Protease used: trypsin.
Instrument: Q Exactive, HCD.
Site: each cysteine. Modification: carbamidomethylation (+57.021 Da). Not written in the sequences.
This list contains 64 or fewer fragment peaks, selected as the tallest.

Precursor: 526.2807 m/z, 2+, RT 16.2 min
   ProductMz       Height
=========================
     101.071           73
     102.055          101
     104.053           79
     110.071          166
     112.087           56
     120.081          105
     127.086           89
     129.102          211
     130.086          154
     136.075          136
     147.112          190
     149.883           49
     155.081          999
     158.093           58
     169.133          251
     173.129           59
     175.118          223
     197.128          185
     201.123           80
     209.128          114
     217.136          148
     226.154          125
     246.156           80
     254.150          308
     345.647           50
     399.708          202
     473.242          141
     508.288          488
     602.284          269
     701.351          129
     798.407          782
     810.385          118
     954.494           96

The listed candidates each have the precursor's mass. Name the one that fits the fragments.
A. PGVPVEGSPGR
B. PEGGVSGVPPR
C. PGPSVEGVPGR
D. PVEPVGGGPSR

Select A (PGVPVEGSPGR). b and y ions matched: 9 for A, 2 for B, 3 for C and 4 for D.

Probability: 99%
Marked peaks: imm. E (102.055) | imm. R-NH3 (112.087) | a2 (127.086) | b2 (155.081) | y1-NH3 (158.093) | int VP-CO (169.133) | y1 (175.118) | int VP (197.128) | a3 (226.154) | b3 (254.150) | y8++ (399.708) | y5 (473.242) | y6 (602.284) | y7 (701.351) | y8 (798.407) | y10 (954.494)